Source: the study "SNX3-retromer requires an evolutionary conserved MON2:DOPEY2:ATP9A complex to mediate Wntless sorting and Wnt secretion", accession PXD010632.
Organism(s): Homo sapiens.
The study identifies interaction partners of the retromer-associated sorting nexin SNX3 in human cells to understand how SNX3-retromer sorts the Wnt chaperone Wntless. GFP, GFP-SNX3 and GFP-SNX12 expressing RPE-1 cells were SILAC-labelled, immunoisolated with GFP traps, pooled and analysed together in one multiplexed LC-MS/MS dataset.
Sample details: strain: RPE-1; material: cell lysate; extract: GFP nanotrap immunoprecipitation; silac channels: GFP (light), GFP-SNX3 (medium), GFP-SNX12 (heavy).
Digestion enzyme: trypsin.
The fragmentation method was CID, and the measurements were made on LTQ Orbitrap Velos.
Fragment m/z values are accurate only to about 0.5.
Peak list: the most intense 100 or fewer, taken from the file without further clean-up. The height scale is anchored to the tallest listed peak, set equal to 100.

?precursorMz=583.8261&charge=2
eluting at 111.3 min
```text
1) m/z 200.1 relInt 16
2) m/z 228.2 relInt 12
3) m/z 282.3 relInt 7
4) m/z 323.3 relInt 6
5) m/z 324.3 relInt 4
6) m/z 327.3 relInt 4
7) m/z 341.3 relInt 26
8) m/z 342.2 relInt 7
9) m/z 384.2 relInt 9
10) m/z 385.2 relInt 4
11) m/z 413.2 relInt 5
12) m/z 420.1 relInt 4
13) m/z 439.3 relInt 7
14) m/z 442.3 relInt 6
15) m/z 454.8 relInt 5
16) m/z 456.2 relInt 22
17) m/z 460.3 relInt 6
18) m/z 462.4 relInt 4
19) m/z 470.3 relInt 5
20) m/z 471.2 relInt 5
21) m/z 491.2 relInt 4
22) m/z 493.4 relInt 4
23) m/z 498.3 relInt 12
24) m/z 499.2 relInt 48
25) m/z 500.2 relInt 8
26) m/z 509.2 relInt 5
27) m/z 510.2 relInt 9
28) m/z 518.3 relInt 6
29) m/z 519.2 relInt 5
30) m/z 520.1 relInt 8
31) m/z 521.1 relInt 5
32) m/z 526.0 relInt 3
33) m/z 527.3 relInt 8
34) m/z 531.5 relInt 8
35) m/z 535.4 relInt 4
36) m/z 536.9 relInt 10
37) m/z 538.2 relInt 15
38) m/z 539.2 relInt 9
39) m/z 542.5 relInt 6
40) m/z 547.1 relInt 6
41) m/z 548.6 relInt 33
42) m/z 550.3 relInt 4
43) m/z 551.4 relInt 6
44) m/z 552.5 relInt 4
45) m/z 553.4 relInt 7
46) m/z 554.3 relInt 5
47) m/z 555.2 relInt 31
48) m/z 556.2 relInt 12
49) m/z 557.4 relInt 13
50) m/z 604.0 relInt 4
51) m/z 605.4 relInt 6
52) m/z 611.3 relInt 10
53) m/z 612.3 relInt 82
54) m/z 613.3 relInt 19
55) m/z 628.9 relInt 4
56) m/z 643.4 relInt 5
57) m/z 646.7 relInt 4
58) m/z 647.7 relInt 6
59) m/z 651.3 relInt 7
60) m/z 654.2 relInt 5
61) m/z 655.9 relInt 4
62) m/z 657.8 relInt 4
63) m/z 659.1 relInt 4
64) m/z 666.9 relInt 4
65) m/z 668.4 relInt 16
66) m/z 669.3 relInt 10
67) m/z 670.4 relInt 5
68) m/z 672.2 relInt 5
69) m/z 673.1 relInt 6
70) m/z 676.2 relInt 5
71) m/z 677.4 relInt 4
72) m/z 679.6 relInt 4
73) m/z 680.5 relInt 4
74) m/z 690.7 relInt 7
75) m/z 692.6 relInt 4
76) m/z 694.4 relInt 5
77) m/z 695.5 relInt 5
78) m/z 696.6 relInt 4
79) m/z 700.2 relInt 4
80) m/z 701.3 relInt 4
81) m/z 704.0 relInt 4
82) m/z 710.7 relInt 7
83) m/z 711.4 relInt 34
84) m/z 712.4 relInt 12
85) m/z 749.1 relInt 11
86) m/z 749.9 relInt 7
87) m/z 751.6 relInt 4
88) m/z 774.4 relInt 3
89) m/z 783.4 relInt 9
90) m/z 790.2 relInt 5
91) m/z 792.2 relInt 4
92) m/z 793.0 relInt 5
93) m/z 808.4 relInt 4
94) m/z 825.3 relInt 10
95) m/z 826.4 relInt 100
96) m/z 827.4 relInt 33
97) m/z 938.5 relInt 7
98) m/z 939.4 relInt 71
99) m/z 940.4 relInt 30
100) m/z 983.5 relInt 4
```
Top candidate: NLLDVIDQAR[+10.0083]
ID confidence: confident, 99%
Mods: a heavy SILAC label on R10 | Error: +3.9 ppm | Intensity explained: 57% | Bonds covered: 6 of 9 | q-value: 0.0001 | Protein: Focal adhesion kinase 1 (PTK2, Q05397) | Location: 1033-1042 | Protein's organism: Homo sapiens
Peaks accounted for:
a2	200.1
b2	228.2
b3	341.3
y3	384.2
b4	456.2
y4	499.2
y4 iso1	500.2
b5-NH3	538.2
b5	555.2
b5 iso1	556.2
y5	612.3
y5 iso1	613.3
b6-NH3	651.3
b6	668.4
y6-NH3	694.4
y6	711.4
y6 iso1	712.4
b7	783.4
y7-H2O	808.4
y7	826.4
y7 iso1	827.4
y8	939.4
y8 iso1	940.4